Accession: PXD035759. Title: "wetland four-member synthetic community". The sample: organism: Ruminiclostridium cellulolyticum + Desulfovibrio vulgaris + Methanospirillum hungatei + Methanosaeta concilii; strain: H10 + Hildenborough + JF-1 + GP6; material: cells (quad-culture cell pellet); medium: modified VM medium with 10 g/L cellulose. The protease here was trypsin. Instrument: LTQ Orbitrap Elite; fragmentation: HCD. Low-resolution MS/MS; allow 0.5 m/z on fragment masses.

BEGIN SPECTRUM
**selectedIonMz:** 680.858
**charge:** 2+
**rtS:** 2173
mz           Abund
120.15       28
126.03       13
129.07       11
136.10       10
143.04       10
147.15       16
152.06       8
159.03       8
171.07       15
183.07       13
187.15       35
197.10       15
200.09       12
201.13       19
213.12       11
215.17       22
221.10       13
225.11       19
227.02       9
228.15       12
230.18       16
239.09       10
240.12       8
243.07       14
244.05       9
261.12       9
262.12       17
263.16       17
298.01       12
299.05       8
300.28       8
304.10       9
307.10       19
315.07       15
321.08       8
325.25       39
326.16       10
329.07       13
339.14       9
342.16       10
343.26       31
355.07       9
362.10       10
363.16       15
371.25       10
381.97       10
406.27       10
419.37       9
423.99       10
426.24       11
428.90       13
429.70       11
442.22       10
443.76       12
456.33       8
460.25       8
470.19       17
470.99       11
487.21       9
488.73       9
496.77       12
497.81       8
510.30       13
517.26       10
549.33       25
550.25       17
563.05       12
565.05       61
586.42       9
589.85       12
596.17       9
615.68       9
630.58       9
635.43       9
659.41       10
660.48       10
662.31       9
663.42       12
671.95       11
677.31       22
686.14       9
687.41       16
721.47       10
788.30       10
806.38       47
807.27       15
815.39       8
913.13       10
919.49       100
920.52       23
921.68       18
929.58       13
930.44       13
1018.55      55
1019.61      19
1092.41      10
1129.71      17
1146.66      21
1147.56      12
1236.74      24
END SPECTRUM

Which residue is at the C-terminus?
Lysine (K)

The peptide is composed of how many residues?
Peptide length = 11 residues.

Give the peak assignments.
147.15 -> y1 | 262.12 -> y2 | 363.16 -> y3 | 549.33 -> y4 | 677.31 -> y5 | 806.38 -> y6 | 919.49 -> y7 | 460.25 -> y7^2 | 1018.55 -> y8 | 1146.66 -> y9 | 215.17 -> b2 | 343.26 -> b3 | 442.22 -> b4 | 565.05 -> y9-H2O^2 | 197.10 -> b2-H2O | 325.25 -> b3-H2O | 187.15 -> a2 | 671.95 -> precursor-H2O^2 | 159.03 -> imm W | 807.27 -> y6 M+1 | 920.52 -> y7 M+1 | 1019.61 -> y8 M+1 | 1147.56 -> y9 M+1

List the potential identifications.
LTQVLEQWTDK
Posterior probability: 99%
Runners-up: none

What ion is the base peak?
The signal at m/z 919.49 is annotated y7: the last 7 residues (LEQWTDK), charge 1+.

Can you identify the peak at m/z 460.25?
The ion at m/z 460.25 is y7^2, corresponding to the last 7 residues (LEQWTDK), charge 2+.

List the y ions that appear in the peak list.
y1, y2, y3, y4, y5, y6, y7, y8 and y9.